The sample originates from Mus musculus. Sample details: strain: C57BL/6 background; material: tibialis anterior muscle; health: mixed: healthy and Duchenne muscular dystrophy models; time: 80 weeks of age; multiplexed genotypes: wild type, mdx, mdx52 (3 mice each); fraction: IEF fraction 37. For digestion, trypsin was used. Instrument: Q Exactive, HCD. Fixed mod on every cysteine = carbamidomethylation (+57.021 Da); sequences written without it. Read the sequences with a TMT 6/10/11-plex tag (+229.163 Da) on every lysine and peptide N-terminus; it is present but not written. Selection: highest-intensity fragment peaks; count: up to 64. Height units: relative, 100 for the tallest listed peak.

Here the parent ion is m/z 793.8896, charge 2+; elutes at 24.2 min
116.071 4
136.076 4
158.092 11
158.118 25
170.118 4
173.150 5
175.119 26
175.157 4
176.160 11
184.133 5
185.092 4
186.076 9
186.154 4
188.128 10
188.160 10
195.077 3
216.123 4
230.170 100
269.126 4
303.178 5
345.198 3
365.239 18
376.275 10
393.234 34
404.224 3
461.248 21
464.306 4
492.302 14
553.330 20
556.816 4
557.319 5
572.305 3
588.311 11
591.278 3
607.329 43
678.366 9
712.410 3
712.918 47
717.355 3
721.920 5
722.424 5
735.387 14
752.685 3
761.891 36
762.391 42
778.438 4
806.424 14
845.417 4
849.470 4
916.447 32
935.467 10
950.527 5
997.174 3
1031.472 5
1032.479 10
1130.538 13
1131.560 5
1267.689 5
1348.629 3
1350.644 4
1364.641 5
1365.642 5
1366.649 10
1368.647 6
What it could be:
1. YVDAGAETM[Oxidation]TQR (confident)
Modifications: oxidation on M9; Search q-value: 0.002; Protein match: Adenylate kinase isoenzyme 1 (Ak1, Q9R0Y5); Organism: Mus musculus; Measured neutral mass: 1585.765 Da; Specificity: one end was not made by the enzyme
Peak labels:
116.071 4 unknown
136.076 4 imm Y
158.092 11 y1-17
158.118 25 unknown
170.118 4 unknown
173.150 5 unknown
175.119 26 y1
175.157 4 unknown
176.160 11 unknown
184.133 5 unknown
185.092 4 unknown
186.076 9 unknown
186.154 4 unknown
188.128 10 unknown
188.160 10 unknown
195.077 3 unknown
216.123 4 unknown
230.170 100 tag ion
269.126 4 unknown
303.178 5 y2
345.198 3 unknown
365.239 18 a1
376.275 10 unknown
393.234 34 b1
404.224 3 y3
461.248 21 unknown
464.306 4 a2
492.302 14 b2
553.330 20 unknown
556.816 4 unknown
557.319 5 unknown
572.305 3 unknown
588.311 11 y5-64
591.278 3 unknown
607.329 43 b3
678.366 9 b4
712.410 3 unknown
712.918 47 unknown
717.355 3 y6-64
721.920 5 unknown
722.424 5 unknown
735.387 14 b5
752.685 3 unknown
761.891 36 prec-64^2
762.391 42 prec-64^2 M+1
778.438 4 unknown
806.424 14 b6
845.417 4 y8-64
849.470 4 unknown
916.447 32 y9-64
935.467 10 b7
950.527 5 unknown
997.174 3 unknown
1031.472 5 y10-64
1032.479 10 unknown
1130.538 13 y11-64
1131.560 5 unknown
1267.689 5 unknown
1348.629 3 unknown
1350.644 4 unknown
1364.641 5 unknown
1365.642 5 unknown
1366.649 10 unknown
1368.647 6 unknown